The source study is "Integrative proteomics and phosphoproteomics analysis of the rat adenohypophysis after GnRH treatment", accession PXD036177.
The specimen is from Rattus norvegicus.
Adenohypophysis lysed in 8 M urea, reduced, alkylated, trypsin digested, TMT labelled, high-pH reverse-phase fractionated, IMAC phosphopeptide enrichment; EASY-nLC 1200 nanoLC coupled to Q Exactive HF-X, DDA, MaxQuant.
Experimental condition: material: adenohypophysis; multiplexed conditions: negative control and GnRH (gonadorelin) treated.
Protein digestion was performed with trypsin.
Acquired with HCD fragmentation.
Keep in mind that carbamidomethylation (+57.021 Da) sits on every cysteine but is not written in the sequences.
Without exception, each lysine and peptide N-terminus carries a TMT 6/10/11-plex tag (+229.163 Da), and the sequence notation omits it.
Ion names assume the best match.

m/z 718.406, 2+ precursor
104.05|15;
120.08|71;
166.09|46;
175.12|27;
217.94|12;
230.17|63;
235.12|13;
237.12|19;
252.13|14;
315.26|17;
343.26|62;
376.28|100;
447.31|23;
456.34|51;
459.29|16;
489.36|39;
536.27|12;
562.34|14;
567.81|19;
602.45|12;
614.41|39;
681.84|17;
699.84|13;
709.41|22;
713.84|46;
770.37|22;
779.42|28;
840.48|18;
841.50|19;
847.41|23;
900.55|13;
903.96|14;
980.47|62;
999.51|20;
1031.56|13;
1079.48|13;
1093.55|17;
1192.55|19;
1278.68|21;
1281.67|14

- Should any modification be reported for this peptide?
  No modifications to list.

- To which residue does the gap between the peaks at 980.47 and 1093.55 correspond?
  Difference 113.08, in line with leucine or isoleucine (L/I) (residue mass 113.08).

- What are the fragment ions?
  Imm-M	104.05
Imm-F	120.08
y1	175.12
cleaved tag	230.17
a1	315.26
b1	343.26
b2	456.34
y4	536.27
p-H2O^2+	709.41
b6	900.55
y8	980.47
b7	1031.56
y9	1093.55

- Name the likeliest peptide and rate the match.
  * LIPAFEMVMR | 0.98